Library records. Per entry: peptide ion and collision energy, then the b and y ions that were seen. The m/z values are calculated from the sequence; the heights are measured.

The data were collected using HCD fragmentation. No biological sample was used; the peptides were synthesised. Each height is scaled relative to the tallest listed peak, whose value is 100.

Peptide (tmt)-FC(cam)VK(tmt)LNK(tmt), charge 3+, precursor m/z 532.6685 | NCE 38
376.276 56 y1
377.239 56 b1
480.834 47 y4(2+)
490.319 67 y2
497.301 59 b4(2+)
530.368 47 y5(2+)
537.269 39 b2
553.843 28 b5(2+)
603.403 49 y3
610.383 100 y6(2+)
636.338 18 b3
960.661 5 y4
993.596 2 b4
1059.729 2 y5

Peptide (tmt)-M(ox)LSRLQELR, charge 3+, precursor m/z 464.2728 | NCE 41
175.119 85 y1
288.203 100 y2
367.215 2 b4(2+)
377.206 9 b1
407.748 24 y6(2+)
417.246 20 y3
451.264 19 y7(2+)
487.786 2 b6(2+)
490.290 4 b2
507.806 18 y8(2+)
545.304 34 y4
552.308 3 b7(2+)
658.388 33 y5
901.521 1 y7

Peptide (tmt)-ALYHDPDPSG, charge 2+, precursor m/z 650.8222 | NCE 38
163.071 6 y2
260.124 100 y3
301.207 18 b1
375.151 8 y4
414.291 48 b2
415.224 94 b5(2+)
463.750 4 b6(2+)
472.204 8 y5
521.264 39 b7(2+)
577.355 79 b3
587.231 2 y6
714.414 17 b4
724.290 1 y7
829.441 52 b5
1041.520 13 b7

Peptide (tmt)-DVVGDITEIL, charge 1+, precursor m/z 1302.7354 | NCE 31
345.197 21 b1
444.266 32 b2
543.334 34 b3
600.355 10 b4
715.382 100 b5
828.466 29 b6
929.514 17 b7
1058.557 43 b8
1171.641 19 b9

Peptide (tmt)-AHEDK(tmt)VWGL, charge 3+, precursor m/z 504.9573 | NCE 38
132.102 8 y1
189.123 8 y2
219.637 17 b2(2+)
284.158 13 b3(2+)
301.207 16 b1
341.672 89 b4(2+)
375.203 5 y3
438.266 28 b2
520.300 100 b5(2+)
567.309 4 b3
569.835 66 b6(2+)
662.874 3 b7(2+)
682.336 22 b4
691.385 5 b8(2+)
831.529 2 y5
946.556 1 y6

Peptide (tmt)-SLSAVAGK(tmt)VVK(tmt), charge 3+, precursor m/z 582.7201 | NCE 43
317.202 77 b1
376.276 100 y1
430.286 46 b2
466.339 9 y4(2+)
475.344 58 y2
494.850 24 y5(2+)
517.318 52 b3
530.368 37 y6(2+)
574.413 41 y3
579.902 23 y7(2+)
586.874 39 b8(2+)
588.355 72 b4
615.421 16 y8(2+)
636.408 30 b9(2+)
658.937 30 y9(2+)
685.942 16 b10(2+)
687.424 52 b5
715.479 20 y10(2+)
758.461 28 b6
815.482 11 b7
931.670 5 y4
988.692 12 y5
1059.729 15 y6
1158.797 7 y7